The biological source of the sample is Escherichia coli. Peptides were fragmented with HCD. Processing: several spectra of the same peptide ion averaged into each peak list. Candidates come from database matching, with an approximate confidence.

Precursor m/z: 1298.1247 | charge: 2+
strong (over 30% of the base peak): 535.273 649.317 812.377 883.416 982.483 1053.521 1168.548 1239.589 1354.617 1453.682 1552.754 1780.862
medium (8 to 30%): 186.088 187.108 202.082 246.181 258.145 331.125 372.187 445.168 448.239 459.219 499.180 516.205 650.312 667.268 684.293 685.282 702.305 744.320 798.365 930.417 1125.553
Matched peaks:
| m/z | ion |
|---|---|
| 246.181 | y(2) +VK |
| 448.239 | y(4) +SD |
| 535.273 | y(5) +S |
| 649.317 | y(6) +N |
| 812.377 | y(7) +Y |
| 883.416 | y(8) +A |
| 982.483 | y(9) +V |
| 1053.521 | y(10) +A |
| 1168.548 | y(11) +N[Deamidated] |
| 1239.589 | y(12) +A |
| 1354.617 | y(13) +D |
| 1453.682 | y(14) +V |
| 1552.754 | y(15) +V |
| 1780.862 | y(17) +DL |
| 187.108 | b(2) +SV |
| 258.145 | b(3) +A |
| 372.187 | b(4) +N |
| 459.219 | b(5) +S |
| 702.305 | b(7) +QD |
| 930.417 | b(9) +ID |
| 684.293 | b(7)-H2O |
| 685.282 | b(7)-NH3 |
| 798.365 | b(8)-NH3 |
| 186.088 | int. AN |
| 202.082 | int. NS |
| 331.125 | int. SQD |
| 445.168 | int. NSQD |
| 650.312 | y(6) M+1 |
Top hit: SVANSQDIDLVVDAN[Deamidated]AVAYNSSDVK
ID confidence: 99%
Alternative assignments: none
Chemical formula: C109H175N29O44 | Explained intensity: 94% | Backbone bonds with an ion: 20 of 24 | Protein's organism: Escherichia coli | Stretches of unproven order: S1-V2, Q6-D7, S22-D23, V24-K25